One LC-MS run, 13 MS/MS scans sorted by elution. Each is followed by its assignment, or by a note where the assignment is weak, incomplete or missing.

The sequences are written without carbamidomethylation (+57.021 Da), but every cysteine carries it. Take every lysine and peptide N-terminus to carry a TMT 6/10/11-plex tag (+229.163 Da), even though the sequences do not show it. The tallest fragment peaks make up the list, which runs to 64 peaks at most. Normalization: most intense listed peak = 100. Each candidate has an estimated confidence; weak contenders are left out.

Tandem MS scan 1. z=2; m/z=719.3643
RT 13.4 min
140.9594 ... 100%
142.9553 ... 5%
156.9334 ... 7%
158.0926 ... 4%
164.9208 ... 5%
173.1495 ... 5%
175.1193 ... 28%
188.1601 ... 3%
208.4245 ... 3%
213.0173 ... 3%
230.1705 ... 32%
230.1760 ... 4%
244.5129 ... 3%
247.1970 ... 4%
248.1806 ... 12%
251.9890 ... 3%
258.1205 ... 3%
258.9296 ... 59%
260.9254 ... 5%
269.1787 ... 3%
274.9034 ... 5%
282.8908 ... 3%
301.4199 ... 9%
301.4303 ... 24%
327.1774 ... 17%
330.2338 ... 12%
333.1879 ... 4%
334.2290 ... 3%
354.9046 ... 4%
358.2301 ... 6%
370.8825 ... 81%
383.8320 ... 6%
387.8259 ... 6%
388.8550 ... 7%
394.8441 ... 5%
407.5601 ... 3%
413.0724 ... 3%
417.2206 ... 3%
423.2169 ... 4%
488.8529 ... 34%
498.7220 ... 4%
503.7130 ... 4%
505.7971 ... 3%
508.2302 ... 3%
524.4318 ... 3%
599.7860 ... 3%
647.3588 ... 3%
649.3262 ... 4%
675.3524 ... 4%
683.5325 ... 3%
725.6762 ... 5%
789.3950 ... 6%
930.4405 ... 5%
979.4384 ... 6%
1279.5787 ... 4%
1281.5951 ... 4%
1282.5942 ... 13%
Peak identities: {"175.1193": "y(1)", "333.1879": "y(3)", "649.3262": "y(6)", "979.4384": "y(9)", "358.2301": "b(1)", "675.3524": "b(4)", "789.3950": "b(5)", "158.0926": "y(1)-NH3", "330.2338": "a(1)", "647.3588": "a(4)", "230.1705": "tag ion"}
Proposed peptides:
1) QTSENSQTSAR, good, 90%
Monoisotopic mass: 1436.7058 Da
Mass error: +5.7 ppm
Bonds covered: 6 of 10
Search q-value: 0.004
Stretches of unproven order: S3-E4, S6-T8, S9-A10

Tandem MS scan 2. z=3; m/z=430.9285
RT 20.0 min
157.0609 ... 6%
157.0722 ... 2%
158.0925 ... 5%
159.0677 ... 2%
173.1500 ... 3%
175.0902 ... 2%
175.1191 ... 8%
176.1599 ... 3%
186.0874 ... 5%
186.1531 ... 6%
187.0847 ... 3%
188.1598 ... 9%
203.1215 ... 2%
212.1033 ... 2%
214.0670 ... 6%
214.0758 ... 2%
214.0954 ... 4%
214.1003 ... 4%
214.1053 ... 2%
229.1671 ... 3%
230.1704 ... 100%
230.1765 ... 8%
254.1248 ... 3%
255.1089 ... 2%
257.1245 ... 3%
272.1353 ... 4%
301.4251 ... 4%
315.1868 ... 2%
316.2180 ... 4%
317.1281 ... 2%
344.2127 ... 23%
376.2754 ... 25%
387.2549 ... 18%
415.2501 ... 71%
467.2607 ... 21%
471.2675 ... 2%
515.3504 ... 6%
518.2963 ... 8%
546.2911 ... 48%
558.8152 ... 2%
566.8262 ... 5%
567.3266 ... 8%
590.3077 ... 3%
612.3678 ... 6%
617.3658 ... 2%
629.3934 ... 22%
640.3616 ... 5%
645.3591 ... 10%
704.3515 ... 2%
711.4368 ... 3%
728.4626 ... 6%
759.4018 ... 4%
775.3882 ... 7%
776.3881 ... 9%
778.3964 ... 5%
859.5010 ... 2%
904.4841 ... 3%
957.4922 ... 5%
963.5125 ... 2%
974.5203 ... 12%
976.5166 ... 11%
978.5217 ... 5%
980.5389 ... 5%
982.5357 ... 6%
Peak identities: {"376.2754": "y(1)", "344.2127": "b(1)", "415.2501": "b(2)", "546.2911": "b(3)", "645.3591": "b(4)", "759.4018": "b(5)", "515.3504": "y(2)-NH3", "629.3934": "y(3)-NH3", "728.4626": "y(4)-NH3", "859.5010": "y(5)-NH3", "316.2180": "a(1)", "387.2549": "a(2)", "518.2963": "a(3)", "617.3658": "a(4)", "230.1704": "tag ion"}
Proposed peptides:
1) NAMVNRK, firm, 99%
Monoisotopic mass: 1289.7644 Da
Mass error: -0.5 ppm
Bonds covered: 6 of 6
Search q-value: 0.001
Stretches of unproven order: none

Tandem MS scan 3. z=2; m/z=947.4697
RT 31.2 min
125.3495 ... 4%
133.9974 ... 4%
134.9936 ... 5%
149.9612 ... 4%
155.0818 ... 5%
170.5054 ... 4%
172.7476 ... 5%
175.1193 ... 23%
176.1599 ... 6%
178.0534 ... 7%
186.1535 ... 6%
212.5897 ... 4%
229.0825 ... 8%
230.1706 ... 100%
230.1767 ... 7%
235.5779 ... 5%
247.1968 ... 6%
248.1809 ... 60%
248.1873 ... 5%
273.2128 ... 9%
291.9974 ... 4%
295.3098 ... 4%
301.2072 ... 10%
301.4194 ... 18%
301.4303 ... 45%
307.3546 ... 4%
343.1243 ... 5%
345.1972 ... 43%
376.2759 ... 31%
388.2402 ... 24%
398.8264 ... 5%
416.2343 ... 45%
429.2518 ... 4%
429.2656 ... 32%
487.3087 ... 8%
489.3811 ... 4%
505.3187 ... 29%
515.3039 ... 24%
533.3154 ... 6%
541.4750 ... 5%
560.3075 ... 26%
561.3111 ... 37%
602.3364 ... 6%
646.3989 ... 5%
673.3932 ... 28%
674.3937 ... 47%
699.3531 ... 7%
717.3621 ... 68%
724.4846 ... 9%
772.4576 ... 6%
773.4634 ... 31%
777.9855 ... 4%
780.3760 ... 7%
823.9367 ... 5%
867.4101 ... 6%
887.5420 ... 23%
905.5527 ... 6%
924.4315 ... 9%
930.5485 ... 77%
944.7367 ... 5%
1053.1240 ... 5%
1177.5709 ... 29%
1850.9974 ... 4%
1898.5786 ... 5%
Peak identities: {"376.2759": "y(1)", "505.3187": "y(2)", "780.3760": "y(4)", "867.4101": "y(5)", "924.4315": "y(6)", "1177.5709": "y(9)", "345.1972": "b(1)", "416.2343": "b(2)", "515.3039": "b(3)", "602.3364": "b(4)", "717.3621": "b(5)", "699.3531": "b(5)-H2O", "388.2402": "a(2)", "487.3087": "a(3)", "230.1706": "tag ion"}
Proposed peptides:
1) DAVSDPGVGSCDEK, firm, 99%
Monoisotopic mass: 1892.9192 Da
Mass error: +3.0 ppm
Bonds covered: 10 of 13
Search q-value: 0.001
Stretches of unproven order: P6-V8, C11-D12

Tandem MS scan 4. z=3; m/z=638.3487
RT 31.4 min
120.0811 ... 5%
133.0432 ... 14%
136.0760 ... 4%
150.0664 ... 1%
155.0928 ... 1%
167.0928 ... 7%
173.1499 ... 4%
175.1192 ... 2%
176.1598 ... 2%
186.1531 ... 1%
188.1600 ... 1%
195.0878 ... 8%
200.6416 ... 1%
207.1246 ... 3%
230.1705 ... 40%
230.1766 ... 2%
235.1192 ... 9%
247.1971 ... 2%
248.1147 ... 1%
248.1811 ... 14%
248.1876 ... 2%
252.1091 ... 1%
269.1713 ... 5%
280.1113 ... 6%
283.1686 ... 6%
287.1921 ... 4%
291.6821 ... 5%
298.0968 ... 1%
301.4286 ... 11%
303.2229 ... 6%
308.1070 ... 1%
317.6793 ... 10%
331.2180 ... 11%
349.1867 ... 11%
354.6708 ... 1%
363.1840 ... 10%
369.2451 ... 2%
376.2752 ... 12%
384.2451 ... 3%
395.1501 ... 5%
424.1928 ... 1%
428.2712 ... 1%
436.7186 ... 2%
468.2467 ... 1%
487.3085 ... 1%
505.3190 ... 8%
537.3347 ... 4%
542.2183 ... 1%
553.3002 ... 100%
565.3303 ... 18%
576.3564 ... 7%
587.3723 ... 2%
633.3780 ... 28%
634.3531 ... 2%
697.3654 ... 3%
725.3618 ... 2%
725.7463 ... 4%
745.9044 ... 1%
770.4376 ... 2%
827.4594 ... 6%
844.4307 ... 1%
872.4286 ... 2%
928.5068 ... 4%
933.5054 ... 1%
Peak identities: {"376.2752": "y(1)", "505.3190": "y(2)", "576.3564": "y(3)", "633.3780": "y(4)", "770.4376": "y(5)", "827.4594": "y(6)", "928.5068": "y(7)", "331.2180": "b(1)", "428.2712": "b(2)", "565.3303": "b(3)", "283.1686": "b(3)(2+)", "725.3618": "b(4)", "363.1840": "b(4)(2+)", "872.4286": "b(5)", "436.7186": "b(5)(2+)", "487.3085": "y(2)-H2O", "303.2229": "a(1)", "537.3347": "a(3)", "697.3654": "a(4)", "844.4307": "a(5)", "252.1091": "int(GHG)", "395.1501": "int(PHC)", "542.2183": "int(PHCF)", "120.0811": "immonium F", "133.0432": "immonium C(cam)", "230.1705": "tag ion"}
Proposed peptides:
1) TPHCFLTGHGAEK, good, 90%
Monoisotopic mass: 1912.0031 Da
Mass error: +11.1 ppm
Bonds covered: 12 of 12
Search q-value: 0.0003
Stretches of unproven order: none

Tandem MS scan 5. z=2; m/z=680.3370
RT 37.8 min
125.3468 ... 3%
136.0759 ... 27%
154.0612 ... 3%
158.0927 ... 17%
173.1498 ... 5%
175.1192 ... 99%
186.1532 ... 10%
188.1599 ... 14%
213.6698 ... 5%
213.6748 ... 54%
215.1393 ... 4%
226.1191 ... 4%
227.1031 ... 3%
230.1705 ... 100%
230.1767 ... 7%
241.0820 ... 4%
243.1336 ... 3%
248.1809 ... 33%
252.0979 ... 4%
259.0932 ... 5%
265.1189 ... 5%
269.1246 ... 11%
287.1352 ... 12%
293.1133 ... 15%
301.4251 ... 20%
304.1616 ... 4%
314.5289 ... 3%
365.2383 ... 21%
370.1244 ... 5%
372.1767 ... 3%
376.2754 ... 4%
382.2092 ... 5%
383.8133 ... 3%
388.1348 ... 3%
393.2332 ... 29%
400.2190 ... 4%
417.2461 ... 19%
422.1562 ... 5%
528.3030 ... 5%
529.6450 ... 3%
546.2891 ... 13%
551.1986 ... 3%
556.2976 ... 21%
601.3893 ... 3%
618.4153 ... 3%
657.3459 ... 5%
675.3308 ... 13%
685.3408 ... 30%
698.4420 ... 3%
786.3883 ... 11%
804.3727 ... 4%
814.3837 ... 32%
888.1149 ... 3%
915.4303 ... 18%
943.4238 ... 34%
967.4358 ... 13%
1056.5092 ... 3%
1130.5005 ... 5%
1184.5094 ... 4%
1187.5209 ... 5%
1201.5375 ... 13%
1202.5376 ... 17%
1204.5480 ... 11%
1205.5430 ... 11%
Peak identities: {"175.1192": "y(1)", "304.1616": "y(2)", "417.2461": "y(3)", "546.2891": "y(4)", "675.3308": "y(5)", "804.3727": "y(6)", "967.4358": "y(7)", "393.2332": "b(1)", "556.2976": "b(2)", "685.3408": "b(3)", "814.3837": "b(4)", "943.4238": "b(5)", "1056.5092": "b(6)", "158.0927": "y(1)-NH3", "287.1352": "y(2)-NH3", "400.2190": "y(3)-NH3", "365.2383": "a(1)", "528.3030": "a(2)", "657.3459": "a(3)", "786.3883": "a(4)", "915.4303": "a(5)", "215.1393": "int(EL-CO)", "241.0820": "int(EE-H2O)", "243.1336": "int(EL)", "259.0932": "int(EE)", "265.1189": "int(YE-CO)", "293.1133": "int(YE)", "370.1244": "int(EEE-H2O)", "372.1767": "int(EEL)", "388.1348": "int(EEE)", "422.1562": "int(YEE)", "551.1986": "int(YEEE)", "136.0759": "immonium Y", "230.1705": "tag ion"}
Proposed peptides:
1) YYEEELER, firm, 99%
Monoisotopic mass: 1358.6557 Da
Mass error: +2.8 ppm
Bonds covered: 7 of 7
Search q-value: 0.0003
Stretches of unproven order: none

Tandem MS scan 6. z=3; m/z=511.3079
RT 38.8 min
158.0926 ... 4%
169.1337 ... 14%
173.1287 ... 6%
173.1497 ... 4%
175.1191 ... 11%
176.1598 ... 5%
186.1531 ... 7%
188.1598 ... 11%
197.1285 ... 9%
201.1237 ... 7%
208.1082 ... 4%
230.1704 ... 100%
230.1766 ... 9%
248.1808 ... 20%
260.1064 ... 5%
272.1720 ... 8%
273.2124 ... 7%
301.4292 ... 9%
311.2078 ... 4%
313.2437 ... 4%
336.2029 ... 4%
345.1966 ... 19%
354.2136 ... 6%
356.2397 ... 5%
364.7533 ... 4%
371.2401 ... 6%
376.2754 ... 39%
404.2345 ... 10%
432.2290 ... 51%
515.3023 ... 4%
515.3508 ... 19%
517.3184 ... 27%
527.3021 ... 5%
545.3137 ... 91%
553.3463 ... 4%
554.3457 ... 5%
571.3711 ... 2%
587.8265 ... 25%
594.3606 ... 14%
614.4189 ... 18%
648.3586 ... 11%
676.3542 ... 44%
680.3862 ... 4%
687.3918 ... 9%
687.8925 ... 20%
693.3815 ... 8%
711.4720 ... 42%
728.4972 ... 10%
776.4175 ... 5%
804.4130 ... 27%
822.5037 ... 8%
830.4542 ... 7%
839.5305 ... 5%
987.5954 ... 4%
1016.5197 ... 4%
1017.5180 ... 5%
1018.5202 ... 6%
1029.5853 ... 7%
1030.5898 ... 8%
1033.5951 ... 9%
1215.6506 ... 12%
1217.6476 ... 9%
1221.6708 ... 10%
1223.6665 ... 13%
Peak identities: {"376.2754": "y(1)", "728.4972": "y(4)", "364.7533": "y(4)(2+)", "987.5954": "y(6)", "594.3606": "y(8)(2+)", "345.1966": "b(1)", "432.2290": "b(2)", "545.3137": "b(3)", "676.3542": "b(4)", "804.4130": "b(5)", "515.3508": "y(2)-NH3", "614.4189": "y(3)-NH3", "711.4720": "y(4)-NH3", "356.2397": "y(4)-NH3(2+)", "839.5305": "y(5)-NH3", "527.3021": "b(3)-H2O", "404.2345": "a(2)", "517.3184": "a(3)", "648.3586": "a(4)", "776.4175": "a(5)", "169.1337": "int(PV-CO)", "173.1287": "int(SL-CO)", "197.1285": "int(PV)", "201.1237": "int(SL)", "260.1064": "int(MQ)", "230.1704": "tag ion"}
Proposed peptides:
1) DSLMQPVRK, firm, 99%
Monoisotopic mass: 1530.8958 Da
Mass error: +4.0 ppm
Bonds covered: 6 of 8
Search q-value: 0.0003
Stretches of unproven order: P6-R8

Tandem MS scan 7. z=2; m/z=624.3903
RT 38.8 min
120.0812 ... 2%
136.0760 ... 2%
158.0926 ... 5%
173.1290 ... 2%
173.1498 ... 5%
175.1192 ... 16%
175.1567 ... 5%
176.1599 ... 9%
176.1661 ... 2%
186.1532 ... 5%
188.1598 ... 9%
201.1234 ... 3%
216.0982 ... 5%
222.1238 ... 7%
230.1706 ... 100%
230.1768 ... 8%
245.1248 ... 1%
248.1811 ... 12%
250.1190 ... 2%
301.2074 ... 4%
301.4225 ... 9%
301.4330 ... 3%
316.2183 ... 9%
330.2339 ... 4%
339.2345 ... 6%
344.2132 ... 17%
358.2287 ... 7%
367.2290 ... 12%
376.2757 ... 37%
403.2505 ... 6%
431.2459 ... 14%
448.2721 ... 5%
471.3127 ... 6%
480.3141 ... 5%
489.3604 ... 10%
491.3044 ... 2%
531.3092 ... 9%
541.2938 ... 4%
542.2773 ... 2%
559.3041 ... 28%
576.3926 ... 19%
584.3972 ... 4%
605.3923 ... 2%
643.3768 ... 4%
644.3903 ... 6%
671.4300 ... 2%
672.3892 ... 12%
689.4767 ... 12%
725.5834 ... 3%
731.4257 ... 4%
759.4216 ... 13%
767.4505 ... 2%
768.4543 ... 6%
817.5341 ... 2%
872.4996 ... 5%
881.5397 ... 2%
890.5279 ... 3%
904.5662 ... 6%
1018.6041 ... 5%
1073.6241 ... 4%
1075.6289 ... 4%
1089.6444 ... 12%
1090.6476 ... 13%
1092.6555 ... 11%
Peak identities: {"376.2757": "y(1)", "489.3604": "y(2)", "576.3926": "y(3)", "689.4767": "y(4)", "817.5341": "y(5)", "904.5662": "y(6)", "344.2132": "b(1)", "431.2459": "b(2)", "559.3041": "b(3)", "672.3892": "b(4)", "759.4216": "b(5)", "872.4996": "b(6)", "541.2938": "b(3)-H2O", "542.2773": "b(3)-NH3", "316.2183": "a(1)", "403.2505": "a(2)", "531.3092": "a(3)", "644.3903": "a(4)", "731.4257": "a(5)", "230.1706": "tag ion"}
Proposed peptides:
1) NSQLSLK, firm, 99%
Monoisotopic mass: 1246.7651 Da
Mass error: +0.8 ppm
Bonds covered: 6 of 6
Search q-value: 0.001
Stretches of unproven order: none

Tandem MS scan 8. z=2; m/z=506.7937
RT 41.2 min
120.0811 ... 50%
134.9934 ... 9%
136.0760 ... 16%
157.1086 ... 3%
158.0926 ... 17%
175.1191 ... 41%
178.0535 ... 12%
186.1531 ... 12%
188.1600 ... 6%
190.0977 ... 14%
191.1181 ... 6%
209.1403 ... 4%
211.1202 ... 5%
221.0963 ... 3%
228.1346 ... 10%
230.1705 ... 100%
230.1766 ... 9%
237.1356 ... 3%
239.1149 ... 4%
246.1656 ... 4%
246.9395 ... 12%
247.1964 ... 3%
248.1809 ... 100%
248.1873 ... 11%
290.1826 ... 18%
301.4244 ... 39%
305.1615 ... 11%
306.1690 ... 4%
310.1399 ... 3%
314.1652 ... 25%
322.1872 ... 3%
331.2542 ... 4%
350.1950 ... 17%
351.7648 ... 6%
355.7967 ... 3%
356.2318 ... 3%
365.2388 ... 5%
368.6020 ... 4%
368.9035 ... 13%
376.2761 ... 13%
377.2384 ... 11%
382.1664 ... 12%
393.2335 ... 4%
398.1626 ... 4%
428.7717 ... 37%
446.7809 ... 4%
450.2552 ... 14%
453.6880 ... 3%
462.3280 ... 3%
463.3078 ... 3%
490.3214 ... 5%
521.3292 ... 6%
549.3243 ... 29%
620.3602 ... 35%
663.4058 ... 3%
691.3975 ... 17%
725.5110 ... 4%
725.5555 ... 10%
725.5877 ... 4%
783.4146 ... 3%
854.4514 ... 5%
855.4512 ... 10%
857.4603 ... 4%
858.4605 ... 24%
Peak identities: {"175.1191": "y(1)", "322.1872": "y(2)", "393.2335": "b(1)", "450.2552": "b(2)", "549.3243": "b(3)", "620.3602": "b(4)", "691.3975": "b(5)", "157.1086": "y(1)-H2O", "158.0926": "y(1)-NH3", "305.1615": "y(2)-NH3", "365.2388": "a(1)", "521.3292": "a(3)", "663.4058": "a(5)", "228.1346": "int(GVA)", "120.0811": "immonium F", "136.0760": "immonium Y", "230.1705": "tag ion"}
Proposed peptides:
1) YGVAAFR, firm, 98%
Monoisotopic mass: 1011.5705 Da
Mass error: +2.4 ppm
Bonds covered: 6 of 6
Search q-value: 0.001
Stretches of unproven order: none

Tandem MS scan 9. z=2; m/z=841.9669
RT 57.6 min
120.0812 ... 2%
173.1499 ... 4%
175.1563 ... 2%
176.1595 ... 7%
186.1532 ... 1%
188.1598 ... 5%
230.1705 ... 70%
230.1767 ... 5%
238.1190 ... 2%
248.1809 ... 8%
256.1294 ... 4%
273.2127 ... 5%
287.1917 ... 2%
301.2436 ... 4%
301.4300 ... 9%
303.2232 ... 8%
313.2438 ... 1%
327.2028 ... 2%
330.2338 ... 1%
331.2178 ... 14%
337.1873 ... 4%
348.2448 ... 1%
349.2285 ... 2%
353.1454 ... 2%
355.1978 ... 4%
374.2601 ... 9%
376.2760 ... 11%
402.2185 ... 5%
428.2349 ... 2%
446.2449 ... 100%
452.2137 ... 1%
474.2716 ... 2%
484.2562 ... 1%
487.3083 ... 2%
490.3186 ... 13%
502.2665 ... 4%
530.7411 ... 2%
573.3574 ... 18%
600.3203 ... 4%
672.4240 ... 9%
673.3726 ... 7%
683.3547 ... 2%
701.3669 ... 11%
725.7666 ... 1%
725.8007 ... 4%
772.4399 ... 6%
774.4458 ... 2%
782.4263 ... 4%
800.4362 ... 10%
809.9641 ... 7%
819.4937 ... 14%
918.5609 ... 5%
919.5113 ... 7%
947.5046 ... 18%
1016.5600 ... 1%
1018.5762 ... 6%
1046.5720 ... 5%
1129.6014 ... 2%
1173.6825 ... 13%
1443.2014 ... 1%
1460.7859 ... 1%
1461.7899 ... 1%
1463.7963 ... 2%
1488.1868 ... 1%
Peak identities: {"376.2760": "y(1)", "490.3186": "y(2)", "331.2178": "b(1)", "446.2449": "b(2)", "600.3203": "b(4)", "701.3669": "b(5)", "800.4362": "b(6)", "947.5046": "b(7)", "1046.5720": "b(8)", "573.3574": "y(3)-CH4SO", "672.4240": "y(4)-CH4SO", "819.4937": "y(5)-CH4SO", "918.5609": "y(6)-CH4SO", "1173.6825": "y(9)-CH4SO", "428.2349": "b(2)-H2O", "683.3547": "b(5)-H2O", "782.4263": "b(6)-H2O", "303.2232": "a(1)", "673.3726": "a(5)", "772.4399": "a(6)", "919.5113": "a(7)", "1018.5762": "a(8)", "809.9641": "p-CH4SO(2+)", "238.1190": "int(PGT-H2O)", "256.1294": "int(PGT)", "355.1978": "int(PGTV)", "502.2665": "int(PGTVF)", "120.0812": "immonium F", "230.1705": "tag ion"}
Proposed peptides:
1) TDPGTVFVM(ox)NK, firm, 99%
Monoisotopic mass: 1681.9115 Da
Mass error: +4.6 ppm
Bonds covered: 9 of 10
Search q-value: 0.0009
Stretches of unproven order: P3-G4

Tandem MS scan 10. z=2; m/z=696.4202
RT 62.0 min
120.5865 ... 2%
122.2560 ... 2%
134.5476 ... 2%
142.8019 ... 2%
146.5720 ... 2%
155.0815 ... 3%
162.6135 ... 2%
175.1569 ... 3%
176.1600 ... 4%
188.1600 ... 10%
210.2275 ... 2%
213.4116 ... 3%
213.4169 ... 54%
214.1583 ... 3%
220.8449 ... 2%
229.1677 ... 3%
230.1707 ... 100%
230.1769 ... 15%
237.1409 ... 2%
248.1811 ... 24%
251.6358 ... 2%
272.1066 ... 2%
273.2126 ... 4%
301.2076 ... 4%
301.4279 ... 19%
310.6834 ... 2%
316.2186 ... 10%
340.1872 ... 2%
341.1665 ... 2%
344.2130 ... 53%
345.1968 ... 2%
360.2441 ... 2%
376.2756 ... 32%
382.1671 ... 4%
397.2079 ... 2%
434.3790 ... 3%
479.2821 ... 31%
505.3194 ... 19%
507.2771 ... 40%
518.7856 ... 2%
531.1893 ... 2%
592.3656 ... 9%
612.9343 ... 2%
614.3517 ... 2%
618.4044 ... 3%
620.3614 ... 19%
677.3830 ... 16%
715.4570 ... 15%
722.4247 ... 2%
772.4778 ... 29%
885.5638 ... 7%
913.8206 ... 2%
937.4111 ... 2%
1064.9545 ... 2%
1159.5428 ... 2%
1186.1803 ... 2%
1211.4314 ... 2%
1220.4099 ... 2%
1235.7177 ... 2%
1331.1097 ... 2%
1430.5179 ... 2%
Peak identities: {"376.2756": "y(1)", "505.3194": "y(2)", "618.4044": "y(3)", "715.4570": "y(4)", "772.4778": "y(5)", "885.5638": "y(6)", "344.2130": "b(1)", "507.2771": "b(2)", "620.3614": "b(3)", "677.3830": "b(4)", "316.2186": "a(1)", "479.2821": "a(2)", "592.3656": "a(3)", "155.0815": "int(GP)", "340.1872": "int(PIE)", "397.2079": "int(GPIE)", "230.1707": "tag ion"}
Proposed peptides:
1) NYLGPIEK, firm, 99%
Monoisotopic mass: 1390.8226 Da
Mass error: +2.3 ppm
Bonds covered: 7 of 7
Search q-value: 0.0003
Stretches of unproven order: none

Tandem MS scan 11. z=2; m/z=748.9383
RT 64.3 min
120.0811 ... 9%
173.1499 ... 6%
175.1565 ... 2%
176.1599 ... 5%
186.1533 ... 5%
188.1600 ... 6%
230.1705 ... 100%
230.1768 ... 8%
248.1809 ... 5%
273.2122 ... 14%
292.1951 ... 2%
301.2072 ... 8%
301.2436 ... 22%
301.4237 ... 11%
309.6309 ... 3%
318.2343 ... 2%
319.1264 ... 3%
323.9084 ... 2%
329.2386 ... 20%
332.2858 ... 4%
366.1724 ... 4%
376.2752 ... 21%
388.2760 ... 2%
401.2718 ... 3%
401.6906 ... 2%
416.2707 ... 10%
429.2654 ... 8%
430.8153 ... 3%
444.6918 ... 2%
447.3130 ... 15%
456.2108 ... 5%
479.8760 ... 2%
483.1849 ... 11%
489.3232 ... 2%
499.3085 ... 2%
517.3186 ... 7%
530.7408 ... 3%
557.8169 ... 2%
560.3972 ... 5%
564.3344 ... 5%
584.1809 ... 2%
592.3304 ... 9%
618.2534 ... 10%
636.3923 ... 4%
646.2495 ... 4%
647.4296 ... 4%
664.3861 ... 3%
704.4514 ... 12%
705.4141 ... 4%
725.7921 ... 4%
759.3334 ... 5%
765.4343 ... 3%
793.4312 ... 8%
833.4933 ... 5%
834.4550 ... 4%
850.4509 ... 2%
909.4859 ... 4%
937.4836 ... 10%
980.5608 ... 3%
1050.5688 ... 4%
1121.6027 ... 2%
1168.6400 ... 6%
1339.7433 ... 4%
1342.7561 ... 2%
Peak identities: {"376.2752": "y(1)", "447.3130": "y(2)", "560.3972": "y(3)", "647.4296": "y(4)", "704.4514": "y(5)", "833.4933": "y(6)", "980.5608": "y(7)", "1168.6400": "y(9)", "329.2386": "b(1)", "416.2707": "b(2)", "517.3186": "b(3)", "664.3861": "b(4)", "793.4312": "b(5)", "850.4509": "b(6)", "937.4836": "b(7)", "1050.5688": "b(8)", "1121.6027": "b(9)", "499.3085": "b(3)-H2O", "301.2436": "a(1)", "388.2760": "a(2)", "489.3232": "a(3)", "636.3923": "a(4)", "765.4343": "a(5)", "909.4859": "a(7)", "120.0811": "immonium F", "230.1705": "tag ion"}
Proposed peptides:
1) VSTFEGSLAK, firm, 99%
Monoisotopic mass: 1495.8652 Da
Mass error: -2.1 ppm
Bonds covered: 9 of 9
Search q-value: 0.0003
Stretches of unproven order: none

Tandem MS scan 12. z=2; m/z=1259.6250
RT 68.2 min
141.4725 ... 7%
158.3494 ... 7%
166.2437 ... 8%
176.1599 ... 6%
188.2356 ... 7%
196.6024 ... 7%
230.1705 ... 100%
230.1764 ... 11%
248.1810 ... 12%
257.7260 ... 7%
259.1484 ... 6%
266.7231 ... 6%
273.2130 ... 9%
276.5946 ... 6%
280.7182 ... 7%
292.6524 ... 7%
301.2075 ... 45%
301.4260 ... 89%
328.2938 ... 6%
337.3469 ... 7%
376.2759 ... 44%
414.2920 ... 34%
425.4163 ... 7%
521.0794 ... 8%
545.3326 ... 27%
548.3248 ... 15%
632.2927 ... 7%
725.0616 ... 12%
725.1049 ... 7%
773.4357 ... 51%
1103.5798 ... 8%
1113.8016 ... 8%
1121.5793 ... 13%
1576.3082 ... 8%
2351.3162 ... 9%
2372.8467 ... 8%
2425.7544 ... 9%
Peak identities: {"376.2759": "y(1)", "548.3248": "y(3)", "773.4357": "y(5)", "1121.5793": "y(8)", "301.2075": "b(1)", "414.2920": "b(2)", "545.3326": "b(3)", "273.2130": "a(1)", "230.1705": "tag ion"}
Proposed peptides:
1) ALMM(ox)ESGTTMVGYQPQGDK, tentative, 55%
2) ALMMESGTTM(ox)VGYQPQGDK, speculative, 35%

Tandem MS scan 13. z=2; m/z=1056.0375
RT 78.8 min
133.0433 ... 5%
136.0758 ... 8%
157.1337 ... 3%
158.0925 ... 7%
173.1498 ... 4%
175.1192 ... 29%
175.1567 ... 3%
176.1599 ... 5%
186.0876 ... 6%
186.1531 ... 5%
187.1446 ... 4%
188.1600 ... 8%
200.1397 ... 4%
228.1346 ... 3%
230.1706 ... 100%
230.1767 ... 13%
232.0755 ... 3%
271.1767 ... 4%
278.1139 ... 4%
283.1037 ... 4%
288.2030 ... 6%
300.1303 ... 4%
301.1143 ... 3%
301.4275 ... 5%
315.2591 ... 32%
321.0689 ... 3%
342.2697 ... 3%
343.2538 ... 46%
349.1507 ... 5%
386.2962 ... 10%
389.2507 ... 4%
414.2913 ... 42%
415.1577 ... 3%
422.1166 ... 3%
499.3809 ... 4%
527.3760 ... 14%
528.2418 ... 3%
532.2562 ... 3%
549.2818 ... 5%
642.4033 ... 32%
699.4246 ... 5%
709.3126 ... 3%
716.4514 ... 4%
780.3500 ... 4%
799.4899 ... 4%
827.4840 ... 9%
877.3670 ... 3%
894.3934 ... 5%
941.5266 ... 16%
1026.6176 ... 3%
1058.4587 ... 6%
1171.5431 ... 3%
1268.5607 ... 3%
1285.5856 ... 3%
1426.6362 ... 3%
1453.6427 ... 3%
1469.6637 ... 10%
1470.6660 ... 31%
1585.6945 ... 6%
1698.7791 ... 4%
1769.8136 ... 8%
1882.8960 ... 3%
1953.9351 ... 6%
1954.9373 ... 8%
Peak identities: {"175.1192": "y(1)", "288.2030": "y(2)", "389.2507": "y(3)", "549.2818": "y(4)", "709.3126": "y(5)", "780.3500": "y(6)", "894.3934": "y(7)", "1469.6637": "y(12)", "343.2538": "b(1)", "414.2913": "b(2)", "527.3760": "b(3)", "642.4033": "b(4)", "699.4246": "b(5)", "827.4840": "b(6)", "941.5266": "b(7)", "158.0925": "y(1)-NH3", "271.1767": "y(2)-NH3", "532.2562": "y(4)-NH3", "877.3670": "y(7)-NH3", "315.2591": "a(1)", "386.2962": "a(2)", "499.3809": "a(3)", "799.4899": "a(6)", "186.0876": "int(GQ)", "200.1397": "int(NI-CO)", "228.1346": "int(NI)", "232.0755": "int(AC)", "278.1139": "int(YN)", "300.1303": "int(GQN)", "301.1143": "int(DGQ)", "321.0689": "int(CC)", "349.1507": "int(YNA)", "415.1577": "int(DGQN)", "422.1166": "int(CCT)", "133.0433": "immonium C(cam)", "136.0758": "immonium Y", "230.1706": "tag ion"}
Proposed peptides:
1) LALDGQNIYNACCTLR, firm, 99%
Monoisotopic mass: 2110.0502 Da
Mass error: +4.8 ppm
Bonds covered: 14 of 15
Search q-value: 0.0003
Stretches of unproven order: I8-Y9

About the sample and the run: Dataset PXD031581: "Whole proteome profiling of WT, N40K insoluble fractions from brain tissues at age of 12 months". Organism: Mus musculus. Recorded for this sample: run type: fraction series; material: hippocampus; time: 12 months of age; extract: RIPA-insoluble fraction (8 M urea, 2% SDS); tmt mix: wild type and N40K transgenic; fraction: 15. Peptides were produced with trypsin as the protease. Instrument: Q Exactive HF, HCD.